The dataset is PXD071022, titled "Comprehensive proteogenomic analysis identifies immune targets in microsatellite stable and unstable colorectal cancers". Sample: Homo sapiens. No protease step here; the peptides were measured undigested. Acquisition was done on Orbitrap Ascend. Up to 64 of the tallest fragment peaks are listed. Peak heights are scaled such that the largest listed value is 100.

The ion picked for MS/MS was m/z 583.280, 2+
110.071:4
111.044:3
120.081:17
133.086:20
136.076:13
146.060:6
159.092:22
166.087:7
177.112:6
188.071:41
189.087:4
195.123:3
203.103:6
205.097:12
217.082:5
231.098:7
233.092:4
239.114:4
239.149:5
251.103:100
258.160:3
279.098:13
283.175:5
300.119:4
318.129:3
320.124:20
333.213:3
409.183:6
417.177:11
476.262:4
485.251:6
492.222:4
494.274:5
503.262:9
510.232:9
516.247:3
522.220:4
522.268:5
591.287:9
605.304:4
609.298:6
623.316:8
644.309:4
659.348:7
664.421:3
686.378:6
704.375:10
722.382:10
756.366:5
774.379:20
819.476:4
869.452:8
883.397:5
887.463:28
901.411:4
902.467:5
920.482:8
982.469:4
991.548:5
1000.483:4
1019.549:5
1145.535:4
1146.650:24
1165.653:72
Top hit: DYLDGVHTVF
Estimated confidence: secure, 99%
Not ruled out: none in contention
Modified residues: none | Formula: C54H76N12O17 | Calculated monoisotopic mass: 1164.5451 Da | Bonds covered: 6 of 9 | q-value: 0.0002 | From protein: Peptidyl-prolyl cis-trans isomerase-like 4 (PPIL4, Q8WUA2) | Location: 117-126 | Observed mass: 1164.545 Da
Matched peaks:
166.087: y1
503.262: y4
659.348: y6
774.379: y7
887.463: y8
279.098: b2
901.411: b8
1000.483: b9
485.251: y4-H2O
756.366: y7-H2O
869.452: y8-H2O
883.397: b8-H2O
982.469: b9-H2O
251.103: a2
409.183: int(DGVH)
110.071: imm. H
120.081: imm. F
136.076: imm. Y
Likely co-fragmented peptide: TEWVGATTDW, charge 2, m/z 583.26; its peaks: y1 205.097, b2 231.098, y2 320.124, b3 417.177, b4 516.247, y4 522.220, b6 644.309